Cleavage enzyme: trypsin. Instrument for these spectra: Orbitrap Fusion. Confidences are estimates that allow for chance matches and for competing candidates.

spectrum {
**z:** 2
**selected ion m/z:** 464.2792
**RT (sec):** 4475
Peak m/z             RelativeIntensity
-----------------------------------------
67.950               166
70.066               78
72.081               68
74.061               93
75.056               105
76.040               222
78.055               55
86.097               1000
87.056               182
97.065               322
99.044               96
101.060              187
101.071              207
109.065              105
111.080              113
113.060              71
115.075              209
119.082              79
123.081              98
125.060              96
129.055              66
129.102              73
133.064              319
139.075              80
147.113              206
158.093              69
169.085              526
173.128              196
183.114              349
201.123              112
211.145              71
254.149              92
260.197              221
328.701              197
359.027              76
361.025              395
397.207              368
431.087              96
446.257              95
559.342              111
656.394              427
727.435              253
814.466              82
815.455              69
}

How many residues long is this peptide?
Number of residues: 9.

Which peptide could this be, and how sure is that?
LSAPLADIK (very high)

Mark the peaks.
* 147.113 = y1+
* 260.197 = y2+
* 446.257 = y4+
* 559.342 = y5+
* 656.394 = y6+
* 328.701 = y6++
* 727.435 = y7+
* 814.466 = y8+
* 201.123 = b2+
* 129.102 = y1-H2O+
* 183.114 = b2-H2O+
* 254.149 = b3-H2O+
* 173.128 = a2+
* 211.145 = int(PL)
* 397.207 = int(PLAD)
* 70.066 = P immonium
* 86.097 = L/I immonium

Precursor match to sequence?
The m/z calculates to 464.2791, so the error is +0.2 ppm.

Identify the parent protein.
Uncharacterized protein (CHLRE_16g684900v5, A0A2K3CUT5), residues 475 to 483.